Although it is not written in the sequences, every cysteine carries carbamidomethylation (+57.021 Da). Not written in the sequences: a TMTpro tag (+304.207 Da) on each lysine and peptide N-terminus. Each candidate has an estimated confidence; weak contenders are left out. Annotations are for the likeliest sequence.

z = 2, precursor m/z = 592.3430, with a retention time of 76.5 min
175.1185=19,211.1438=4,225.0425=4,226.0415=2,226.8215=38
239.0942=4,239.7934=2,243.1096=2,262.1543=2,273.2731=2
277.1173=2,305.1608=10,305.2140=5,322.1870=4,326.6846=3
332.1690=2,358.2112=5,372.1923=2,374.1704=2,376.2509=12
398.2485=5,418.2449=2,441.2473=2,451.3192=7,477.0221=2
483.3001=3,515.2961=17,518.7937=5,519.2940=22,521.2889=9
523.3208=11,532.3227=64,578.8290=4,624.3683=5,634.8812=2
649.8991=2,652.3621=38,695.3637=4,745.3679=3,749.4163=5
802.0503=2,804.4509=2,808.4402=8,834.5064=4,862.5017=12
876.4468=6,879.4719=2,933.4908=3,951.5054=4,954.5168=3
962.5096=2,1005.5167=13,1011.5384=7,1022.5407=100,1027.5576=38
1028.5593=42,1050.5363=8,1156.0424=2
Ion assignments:
175.1185,y1 +R
322.1870,y2 +F
532.3227,y4 +PL
808.4402,y6 +FE
376.2509,b1 +A
523.3208,b2 +F
652.3621,b3 +E
749.4163,b4 +P
862.5017,b5 +L
305.1608,y2-17
418.2449,y3-17
515.2961,y4-17
624.3683,a3
834.5064,a5
358.2112,int. PLF
374.1704,int. FEP
305.2140,intact tag
Matches:
1) AFEPLFR (prob. 99%)
Molecular formula: C51[13C]7H87N11[15N]2O13
Precursor mass error: -0.6 ppm
Bond coverage: 6 of 6
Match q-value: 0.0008
Protein: Putative hemolysins (hylB, Q6ML51)
Residues: 277-283
Protein's organism: Bdellovibrio bacteriovorus
Precursor neutral mass: 1182.671 Da

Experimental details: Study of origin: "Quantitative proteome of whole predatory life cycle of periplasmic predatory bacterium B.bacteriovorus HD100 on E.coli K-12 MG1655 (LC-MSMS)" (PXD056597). The biological material was derived from Bdellovibrio bacteriovorus HD100. Experimental condition: strain: HD100 and K-12 MG1655; material: cell pellet; genotype: wild type; medium: Ca/HEPES buffer. Protease for the digest: trypsin. Data acquired on Orbitrap Fusion Lumos.